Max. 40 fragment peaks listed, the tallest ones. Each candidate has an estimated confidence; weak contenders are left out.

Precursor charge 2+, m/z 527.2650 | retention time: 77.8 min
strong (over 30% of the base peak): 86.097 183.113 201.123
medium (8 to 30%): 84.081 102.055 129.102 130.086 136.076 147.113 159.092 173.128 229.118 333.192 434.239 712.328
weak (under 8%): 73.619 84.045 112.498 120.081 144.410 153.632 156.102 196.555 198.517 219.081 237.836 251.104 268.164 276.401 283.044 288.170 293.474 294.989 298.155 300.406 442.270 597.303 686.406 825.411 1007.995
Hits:
1. EVLDYTWK (confidence 0.99)
PTMs: none | Formula: C50H72N10O15 | Precursor error: -2.3 ppm | Matched intensity: 65% | Bonds covered: 6 of 7 | Organism: Sparus aurata | Observed mass: 1052.515 Da
Peak identities:
| m/z | ion |
|---|---|
| 86.10 | L/I immonium |
| 201.12 | a2 |
| 333.19 | y2 |
| 434.24 | y3 |
| 147.11 | y1 |
| 129.10 | y1-H2O |
| 84.08 | K-NH3 immonium |
| 136.08 | Y immonium |
| 712.33 | y5 |
| 229.12 | b2 |
| 130.09 | y1-NH3 |
| 159.09 | W immonium |
| 102.06 | a1 |
| 597.30 | y4 |
| 825.41 | y6 |
| 84.05 | E-H2O immonium |

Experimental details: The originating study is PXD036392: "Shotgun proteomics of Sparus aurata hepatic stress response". The material is from Sparus aurata. Recorded for this sample: material: liver; trial: overcrowding; time: 54 days. Protease: trypsin. Note that the instrument was Q Exactive.